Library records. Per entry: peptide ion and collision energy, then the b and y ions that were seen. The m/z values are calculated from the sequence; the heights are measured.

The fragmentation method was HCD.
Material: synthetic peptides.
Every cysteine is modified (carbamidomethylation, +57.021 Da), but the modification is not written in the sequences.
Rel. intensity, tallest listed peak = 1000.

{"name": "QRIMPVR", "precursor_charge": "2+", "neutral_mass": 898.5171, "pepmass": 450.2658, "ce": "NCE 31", "moz": [175.119, 251.644, 265.149, 274.187, 285.167, 313.676, 363.210, 371.240, 386.237, 398.251, 502.281, 529.292, 615.365, 626.344, 725.413], "intensity": [1000, 17, 64, 19, 157, 136, 22, 534, 92, 73, 300, 500, 510, 41, 397], "label": ["y1", "y4^2", "b4^2", "y2", "b2", "b5^2", "b6^2", "y3", "y6^2", "b3", "y4", "b4", "y5", "b5", "b6"]}

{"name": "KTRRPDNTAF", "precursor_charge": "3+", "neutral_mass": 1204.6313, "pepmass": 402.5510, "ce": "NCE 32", "moz": [166.086, 237.123, 377.720, 434.741, 485.265, 520.783], "intensity": [1000, 31, 542, 508, 858, 552], "label": ["y1", "y2", "b6^2", "b7^2", "b8^2", "b9^2"]}

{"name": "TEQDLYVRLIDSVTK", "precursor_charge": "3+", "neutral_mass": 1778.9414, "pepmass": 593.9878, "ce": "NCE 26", "moz": [147.113, 231.098, 248.160, 359.156, 434.261, 466.282, 474.183, 503.254, 515.816, 549.288, 559.796, 587.267, 597.348, 653.890, 662.372, 673.851, 711.404, 750.330, 775.433, 839.954], "intensity": [15, 253, 26, 22, 73, 22, 14, 2, 45, 22, 6, 6, 117, 93, 9, 2, 265, 2, 1000, 88], "label": ["y1", "b2", "y2", "b3", "y4", "y8^2", "b4", "b8^2", "y9^2", "y5", "b9^2", "b5", "y10^2", "y11^2", "y6", "b11^2", "y12^2", "b6", "y13^2", "y14^2"]}

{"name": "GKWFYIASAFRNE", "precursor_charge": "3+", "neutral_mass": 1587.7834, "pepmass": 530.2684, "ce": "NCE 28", "moz": [148.060, 186.124, 260.139, 262.103, 283.140, 318.659, 341.671, 362.175, 372.203, 397.693, 398.213, 418.204, 433.732, 454.235, 477.248, 512.766, 519.271, 535.767, 565.273, 636.310, 682.335, 721.372, 723.342, 766.388, 794.379, 795.419, 866.456, 907.463, 953.488, 1024.525, 1070.526], "intensity": [46, 116, 4, 24, 73, 74, 36, 106, 35, 53, 90, 137, 39, 22, 17, 4, 105, 5, 846, 498, 480, 12, 1000, 9, 643, 388, 100, 37, 31, 9, 7], "label": ["y1", "b2", "b4^2", "y2", "y4^2", "y5^2", "b5^2", "y6^2", "b3", "y7^2", "b6^2", "y3", "b7^2", "y8^2", "b8^2", "b9^2", "b4", "y9^2", "y4", "y5", "b5", "b12^2", "y6", "y12^2", "y7", "b6", "b7", "y8", "b8", "b9", "y9"]}

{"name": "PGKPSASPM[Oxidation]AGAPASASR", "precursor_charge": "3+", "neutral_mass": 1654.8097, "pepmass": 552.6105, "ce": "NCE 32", "moz": [155.081, 175.119, 283.176, 294.659, 330.177, 333.188, 361.695, 420.220, 435.213, 470.731, 491.257, 499.242, 516.251, 534.761, 588.310, 625.330, 659.347, 716.369, 787.406, 934.441, 1068.514], "intensity": [50, 42, 205, 466, 36, 29, 95, 110, 135, 65, 104, 118, 223, 63, 1000, 187, 114, 291, 306, 51, 40], "label": ["b2", "y1", "b3", "y6^2", "y7^2", "y3", "b8^2", "y4", "b9^2", "b10^2", "y5", "b11^2", "y11^2", "b12^2", "y6", "b7", "y7", "y8", "y9", "y10", "b12"]}